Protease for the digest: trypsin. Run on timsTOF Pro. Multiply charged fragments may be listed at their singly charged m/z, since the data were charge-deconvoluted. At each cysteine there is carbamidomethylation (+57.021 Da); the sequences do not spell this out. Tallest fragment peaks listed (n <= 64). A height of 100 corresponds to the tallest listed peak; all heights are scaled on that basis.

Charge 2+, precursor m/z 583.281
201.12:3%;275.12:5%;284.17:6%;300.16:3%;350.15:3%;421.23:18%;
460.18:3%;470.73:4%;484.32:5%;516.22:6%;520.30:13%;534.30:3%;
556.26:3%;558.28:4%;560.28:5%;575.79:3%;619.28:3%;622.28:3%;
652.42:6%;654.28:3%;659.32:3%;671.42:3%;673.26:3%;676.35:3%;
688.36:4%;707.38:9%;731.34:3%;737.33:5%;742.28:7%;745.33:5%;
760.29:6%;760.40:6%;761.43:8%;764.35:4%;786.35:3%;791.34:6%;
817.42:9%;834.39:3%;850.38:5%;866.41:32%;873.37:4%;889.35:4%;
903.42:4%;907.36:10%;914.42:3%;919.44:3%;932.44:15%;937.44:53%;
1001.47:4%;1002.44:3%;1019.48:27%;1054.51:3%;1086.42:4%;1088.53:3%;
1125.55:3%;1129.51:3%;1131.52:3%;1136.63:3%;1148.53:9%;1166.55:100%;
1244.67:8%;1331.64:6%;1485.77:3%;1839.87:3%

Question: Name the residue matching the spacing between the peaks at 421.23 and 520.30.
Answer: It works out to 99.07, which fits valine (V) (residue mass 99.07).

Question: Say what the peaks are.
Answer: 284.17 y2 +HK, 421.23 y3 +H, 520.30 y4 +V, 866.41 y6 +CW, 937.44 y7 +A, 300.16 b3 +DIA, 460.18 b4 +C, 745.33 b6 +WV, 201.12 a2

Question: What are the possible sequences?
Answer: DIACWVHHK, 99%

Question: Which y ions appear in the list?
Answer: y2, y3, y4, y6 and y7.

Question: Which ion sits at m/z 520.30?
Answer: The ion y4 gives the peak at m/z 520.30; it corresponds to the last 4 residues (VHHK), charge 1+.

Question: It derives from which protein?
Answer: Cathepsin D (Ctsd, P18242), residues 114 to 122.

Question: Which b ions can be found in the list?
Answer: b3, b4 and b6.